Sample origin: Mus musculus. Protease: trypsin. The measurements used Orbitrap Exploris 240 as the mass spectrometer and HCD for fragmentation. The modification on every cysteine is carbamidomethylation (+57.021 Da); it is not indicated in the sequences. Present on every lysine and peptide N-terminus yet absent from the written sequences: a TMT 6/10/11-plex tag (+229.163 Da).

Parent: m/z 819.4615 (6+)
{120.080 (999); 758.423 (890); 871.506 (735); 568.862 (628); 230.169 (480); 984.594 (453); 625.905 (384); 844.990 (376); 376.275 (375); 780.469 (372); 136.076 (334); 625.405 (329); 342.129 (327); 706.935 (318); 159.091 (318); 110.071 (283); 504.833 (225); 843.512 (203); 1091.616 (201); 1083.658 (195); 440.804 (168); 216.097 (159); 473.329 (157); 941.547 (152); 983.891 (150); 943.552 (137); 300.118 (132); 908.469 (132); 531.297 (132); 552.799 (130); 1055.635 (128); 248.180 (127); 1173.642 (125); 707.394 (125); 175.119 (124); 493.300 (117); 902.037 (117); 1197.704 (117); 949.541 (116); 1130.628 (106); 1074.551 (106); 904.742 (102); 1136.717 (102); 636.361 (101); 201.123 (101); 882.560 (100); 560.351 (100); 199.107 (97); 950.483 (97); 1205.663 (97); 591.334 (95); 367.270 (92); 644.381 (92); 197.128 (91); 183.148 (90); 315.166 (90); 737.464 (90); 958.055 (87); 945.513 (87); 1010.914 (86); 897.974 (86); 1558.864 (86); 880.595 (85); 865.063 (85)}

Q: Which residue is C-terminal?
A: The residue is lysine (K).

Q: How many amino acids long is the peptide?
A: 35 residues.

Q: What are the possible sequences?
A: ATEIGGILVNTPEDPNLSKITTEEEIEFYIQQFKK
Confidence in the match: 90%
Alternative assignments: -

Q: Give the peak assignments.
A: F immonium at 120.080; Y immonium at 136.076; internal TP at 199.107; internal LS at 201.123; internal NT at 216.097; tag ion at 230.169; internal VNT at 315.166; internal PED at 342.129; y2 2+ at 367.270; y1 at 376.275; y3 2+ at 440.804; y4 2+ at 504.833; b3 at 531.297; y5-NH3 2+ at 560.351; y5 2+ at 568.862; y6 2+ at 625.405; y6 2+ isotope at 625.905; b4 at 644.381; y7 2+ at 706.935; b6 at 758.423; y8 2+ at 780.469; a7 at 843.512; y9 2+ at 844.990; b7 at 871.506; y3 at 880.595; internal PNLSKI at 882.560; b8 at 984.594; b9 at 1083.658; y21 3+ at 1091.616; y5 at 1136.717; b10 at 1197.704

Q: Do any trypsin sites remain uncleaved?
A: 2, located after K19 and K34.

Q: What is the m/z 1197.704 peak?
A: The peak at m/z 1197.704 is the ion b10, which here means the first 10 residues (ATEIGGILVN), charge 1+.